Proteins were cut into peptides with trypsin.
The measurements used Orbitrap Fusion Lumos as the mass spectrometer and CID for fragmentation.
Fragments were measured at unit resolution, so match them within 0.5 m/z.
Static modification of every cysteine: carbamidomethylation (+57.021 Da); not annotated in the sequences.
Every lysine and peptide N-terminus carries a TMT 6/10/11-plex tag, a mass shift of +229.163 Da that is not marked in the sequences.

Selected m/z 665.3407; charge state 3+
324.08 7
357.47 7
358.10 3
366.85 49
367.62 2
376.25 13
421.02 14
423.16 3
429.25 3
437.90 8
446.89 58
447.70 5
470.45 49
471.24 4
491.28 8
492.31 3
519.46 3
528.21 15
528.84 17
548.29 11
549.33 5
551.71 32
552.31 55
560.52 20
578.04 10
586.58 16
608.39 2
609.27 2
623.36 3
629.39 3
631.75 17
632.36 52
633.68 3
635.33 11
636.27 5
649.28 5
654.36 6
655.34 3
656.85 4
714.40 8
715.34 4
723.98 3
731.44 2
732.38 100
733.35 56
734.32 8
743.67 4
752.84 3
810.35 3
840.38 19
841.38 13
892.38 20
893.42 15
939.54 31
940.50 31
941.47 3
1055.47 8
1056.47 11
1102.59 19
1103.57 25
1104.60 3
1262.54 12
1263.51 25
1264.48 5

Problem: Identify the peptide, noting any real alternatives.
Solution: {"AQGPAGEVYCPSGDK": 0.99}

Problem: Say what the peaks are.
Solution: 732.38 -> y5+, 446.89 -> y6++, 733.35 -> y5+ M+1, 470.45 -> b8++, 366.85 -> y5++, 551.71 -> b9++, 939.54 -> b8+, 892.38 -> y6+, 1102.59 -> b9+, 840.38 -> b7+, 631.75 -> b10++, 528.21 -> y7++, 893.42 -> y6+ M+1, 421.02 -> b7++, 376.25 -> y1+, 1262.54 -> b10+, 548.29 -> y3+, 635.33 -> y4+, 578.04 -> y8++, 1055.47 -> y7+, 714.40 -> y5-H2O+, 491.28 -> y2+, 654.36 -> b5+, 549.33 -> y3+ M+1, 723.98 -> b12++, 429.25 -> b2+, 492.31 -> y2+ M+1, 655.34 -> b5+ M+1

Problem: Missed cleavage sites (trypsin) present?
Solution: Count: 0.

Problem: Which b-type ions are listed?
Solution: b2, b5, b7, b8, b9, b10 and b12.

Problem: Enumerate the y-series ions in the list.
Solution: y1, y2, y3, y4, y5, y6, y7 and y8.

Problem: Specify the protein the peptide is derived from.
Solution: Interferon regulatory factor 2-binding protein 1 (IRF2BP1, Q8IU81), residues 537 to 551.